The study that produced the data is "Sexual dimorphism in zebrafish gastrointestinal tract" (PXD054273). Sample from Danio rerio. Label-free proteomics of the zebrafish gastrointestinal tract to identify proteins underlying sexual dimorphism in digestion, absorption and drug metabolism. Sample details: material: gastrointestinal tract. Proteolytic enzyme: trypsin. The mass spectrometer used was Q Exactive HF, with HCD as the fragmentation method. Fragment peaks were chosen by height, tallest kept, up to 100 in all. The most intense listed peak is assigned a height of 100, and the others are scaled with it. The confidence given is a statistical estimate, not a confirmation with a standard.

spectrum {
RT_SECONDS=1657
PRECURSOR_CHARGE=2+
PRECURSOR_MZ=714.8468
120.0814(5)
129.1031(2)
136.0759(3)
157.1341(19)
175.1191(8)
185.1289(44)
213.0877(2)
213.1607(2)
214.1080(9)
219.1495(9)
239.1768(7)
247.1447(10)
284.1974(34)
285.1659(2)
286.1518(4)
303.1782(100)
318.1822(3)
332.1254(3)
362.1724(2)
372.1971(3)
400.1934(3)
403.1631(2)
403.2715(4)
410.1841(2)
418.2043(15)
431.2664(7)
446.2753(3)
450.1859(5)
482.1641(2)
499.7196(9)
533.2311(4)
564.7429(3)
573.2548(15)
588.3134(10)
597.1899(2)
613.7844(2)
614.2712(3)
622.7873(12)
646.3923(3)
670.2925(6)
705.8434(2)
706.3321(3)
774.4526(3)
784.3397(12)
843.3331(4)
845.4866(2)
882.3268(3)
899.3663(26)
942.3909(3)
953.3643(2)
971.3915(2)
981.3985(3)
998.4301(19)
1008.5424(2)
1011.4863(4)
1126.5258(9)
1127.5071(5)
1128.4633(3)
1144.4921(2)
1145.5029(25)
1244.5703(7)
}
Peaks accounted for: 175.1191 [y1 +R] | 303.1782 [y2 +Q] | 418.2043 [y3 +N[Deamidated]] | 533.2311 [y4 +D] | 670.2925 [y5 +H] | 784.3397 [y6 +N] | 899.3663 [y7 +D] | 450.1859 [y7 2+] | 998.4301 [y8 +V] | 499.7196 [y8 2+] | 1145.5029 [y9 +F] | 573.2548 [y9 2+] | 1244.5703 [y10 +V] | 622.7873 [y10 2+] | 185.1289 [b2 +AL] | 284.1974 [b3 +V] | 431.2664 [b4 +F] | 1011.4863 [b9] | 1126.5258 [b10 +N[Deamidated]] | 285.1659 [y2-H2O] | 286.1518 [y2-NH3] | 400.1934 [y3-H2O] | 882.3268 [y7-NH3] | 981.3985 [y8-NH3] | 1128.4633 [y9-NH3] | 564.7429 [y9-NH3 2+] | 613.7844 [y10-H2O 2+] | 614.2712 [y10-NH3 2+] | 157.1341 [a2] | 403.2715 [a4] | 705.8434 [p-H2O 2+] | 706.3321 [p-NH3 2+] | 213.1607 [LV internal] | 219.1495 [VF-CO internal] | 247.1447 [VF internal] | 362.1724 [FVD internal] | 482.1641 [DNHD internal] | 120.0814 [immonium F]
Candidates:
- ALVFVDNHDN[Deamidated]QR (99%)
Matched intensity: 85%
Bonds covered: 10 of 11
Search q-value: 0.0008
Stretches of unproven order: A1-L2